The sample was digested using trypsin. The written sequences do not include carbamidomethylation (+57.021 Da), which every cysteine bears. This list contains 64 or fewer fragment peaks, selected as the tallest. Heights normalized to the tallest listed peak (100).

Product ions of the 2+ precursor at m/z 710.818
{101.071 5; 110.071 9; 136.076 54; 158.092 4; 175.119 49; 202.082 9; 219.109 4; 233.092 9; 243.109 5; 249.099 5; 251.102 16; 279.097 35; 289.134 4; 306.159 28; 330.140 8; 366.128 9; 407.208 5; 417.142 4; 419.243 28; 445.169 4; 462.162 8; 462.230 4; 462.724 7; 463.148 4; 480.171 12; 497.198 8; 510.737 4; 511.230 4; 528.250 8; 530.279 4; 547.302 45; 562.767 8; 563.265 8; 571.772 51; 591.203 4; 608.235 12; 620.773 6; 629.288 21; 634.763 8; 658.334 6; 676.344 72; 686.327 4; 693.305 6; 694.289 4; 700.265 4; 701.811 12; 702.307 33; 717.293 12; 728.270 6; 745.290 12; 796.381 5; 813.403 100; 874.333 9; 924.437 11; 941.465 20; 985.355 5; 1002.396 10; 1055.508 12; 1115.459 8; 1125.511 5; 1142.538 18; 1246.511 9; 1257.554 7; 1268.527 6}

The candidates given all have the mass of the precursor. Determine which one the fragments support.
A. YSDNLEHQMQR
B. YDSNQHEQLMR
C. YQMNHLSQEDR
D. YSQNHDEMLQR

It is B, YDSNQHEQLMR. Matched b and y fragment ions: 10 for A, 23 for B, 4 for C and 9 for D.

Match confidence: 0.99
Peak annotations:
813.403  y6
676.344  y5
136.076  Imm-Y
571.772  y9^2+
175.119  y1
547.302  y4
279.097  b2
702.307  parent-NH3^2+
306.159  y2
419.243  y3
629.288  y10^2+
941.465  y7
1142.538  y9
251.102  a2
745.290  b6
1055.508  y8
608.235  b5
701.811  parent-H2O^2+
717.293  a6
480.171  b4
924.437  y7-NH3
1002.396  b8
202.082  internal-SN
366.128  b3
1246.511  b10
874.333  b7
110.071  Imm-H
1115.459  b9
563.265  y9-NH3^2+
562.767  y9-H2O^2+
462.162  b4-H2O
330.140  internal-SNQ
528.250  y8^2+
1257.554  y10
462.724  y7-NH3^2+
620.773  y10-NH3^2+
658.334  y5-H2O
728.270  b6-NH3
407.208  y6^2+
1125.511  y9-NH3
796.381  y6-NH3
243.109  internal-NQ
101.071  Imm-Q
985.355  b8-NH3
591.203  b5-NH3
462.230  y7-H2O^2+
530.279  y4-NH3
158.092  y1-NH3
289.134  y2-NH3
445.169  internal-DSNQ
463.148  b4-NH3